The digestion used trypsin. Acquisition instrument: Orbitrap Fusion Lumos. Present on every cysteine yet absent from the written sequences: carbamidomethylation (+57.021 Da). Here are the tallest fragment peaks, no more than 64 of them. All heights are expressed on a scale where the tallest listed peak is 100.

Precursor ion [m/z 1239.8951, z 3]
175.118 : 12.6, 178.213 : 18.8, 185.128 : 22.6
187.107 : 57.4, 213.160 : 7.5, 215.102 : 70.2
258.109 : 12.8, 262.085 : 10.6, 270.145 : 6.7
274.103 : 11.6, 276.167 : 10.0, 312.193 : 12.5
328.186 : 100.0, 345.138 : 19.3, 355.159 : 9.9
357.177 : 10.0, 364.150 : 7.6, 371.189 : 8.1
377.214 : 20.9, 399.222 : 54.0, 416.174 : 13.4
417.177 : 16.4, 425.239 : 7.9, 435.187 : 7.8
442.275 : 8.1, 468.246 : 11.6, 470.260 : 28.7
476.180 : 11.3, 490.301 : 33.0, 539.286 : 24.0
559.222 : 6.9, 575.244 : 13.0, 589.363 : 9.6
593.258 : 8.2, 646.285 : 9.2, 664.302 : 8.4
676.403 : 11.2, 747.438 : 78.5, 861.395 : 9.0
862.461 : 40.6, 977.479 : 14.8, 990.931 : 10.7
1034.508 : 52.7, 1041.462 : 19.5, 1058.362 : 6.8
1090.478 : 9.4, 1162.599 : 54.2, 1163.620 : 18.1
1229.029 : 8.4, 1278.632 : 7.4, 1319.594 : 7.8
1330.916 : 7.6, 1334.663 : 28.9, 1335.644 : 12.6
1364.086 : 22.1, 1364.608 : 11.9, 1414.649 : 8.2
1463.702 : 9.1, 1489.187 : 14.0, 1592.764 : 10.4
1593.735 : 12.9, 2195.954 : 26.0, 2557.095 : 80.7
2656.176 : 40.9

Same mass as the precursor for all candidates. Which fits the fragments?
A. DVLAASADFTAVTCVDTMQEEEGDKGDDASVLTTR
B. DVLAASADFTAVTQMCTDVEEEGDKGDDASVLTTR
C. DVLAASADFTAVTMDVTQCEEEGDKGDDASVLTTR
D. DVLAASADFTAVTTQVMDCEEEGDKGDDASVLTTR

Choice A, DVLAASADFTAVTCVDTMQEEEGDKGDDASVLTTR.

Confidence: very high, 99%
Explained peaks:
- 175.118: y1
- 276.167: y2
- 377.214: y3
- 490.301: y4
- 589.363: y5
- 676.403: y6
- 747.438: y7
- 862.461: y8
- 977.479: y9
- 1034.508: y10
- 1162.599: y11
- 1334.663: y13
- 1463.702: y14
- 1592.764: y15
- 861.395: y16++
- 990.931: y18++
- 1041.462: y19++
- 2557.095: y23
- 2656.176: y24
- 1364.086: y25++
- 1414.649: y26++
- 215.102: b2
- 328.186: b3
- 399.222: b4
- 470.260: b5
- 1090.478: y20-NH3++
- 1319.594: y24-H2O++
- 539.286: b6-H2O
- 187.107: a2
- 185.128: LA internal
- 213.160: VL internal
- 258.109: QE internal
- 262.085: TC internal
- 274.103: SAD internal
- 345.138: ASAD internal
- 364.150: DFT internal
- 416.174: DKGD internal
- 435.187: ADFT internal
- 476.180: TCVD internal